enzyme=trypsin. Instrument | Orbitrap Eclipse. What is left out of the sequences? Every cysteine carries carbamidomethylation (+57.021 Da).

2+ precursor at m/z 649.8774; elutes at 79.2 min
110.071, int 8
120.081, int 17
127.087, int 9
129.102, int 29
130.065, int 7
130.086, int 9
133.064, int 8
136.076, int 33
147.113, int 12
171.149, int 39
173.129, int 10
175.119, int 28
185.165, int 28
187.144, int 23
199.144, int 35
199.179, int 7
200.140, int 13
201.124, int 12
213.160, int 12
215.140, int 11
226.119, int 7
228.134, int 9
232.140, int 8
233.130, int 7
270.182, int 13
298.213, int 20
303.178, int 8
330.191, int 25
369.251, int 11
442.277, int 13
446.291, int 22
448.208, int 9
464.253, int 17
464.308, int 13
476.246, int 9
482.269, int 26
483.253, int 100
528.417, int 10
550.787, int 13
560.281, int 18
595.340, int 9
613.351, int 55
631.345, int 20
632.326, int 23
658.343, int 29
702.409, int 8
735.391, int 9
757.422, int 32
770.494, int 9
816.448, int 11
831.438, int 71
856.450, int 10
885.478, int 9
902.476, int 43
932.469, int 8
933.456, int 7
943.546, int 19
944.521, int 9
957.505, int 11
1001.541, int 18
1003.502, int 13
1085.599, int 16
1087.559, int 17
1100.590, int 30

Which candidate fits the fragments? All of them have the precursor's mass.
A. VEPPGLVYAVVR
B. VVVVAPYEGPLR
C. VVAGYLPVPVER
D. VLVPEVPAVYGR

Choice B (VVVVAPYEGPLR). Ion matches (b and y): 1 for A, 7 for B, 4 for C and 3 for D.

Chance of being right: 0.99
Peak labels: 831.44 y7; 902.48 y8; 171.15 a2; 199.14 b2; 136.08 imm. Y; 175.12 y1; 298.21 b3; 1001.54 y9; 270.18 int VVA; 442.28 y4; 369.25 int VVVA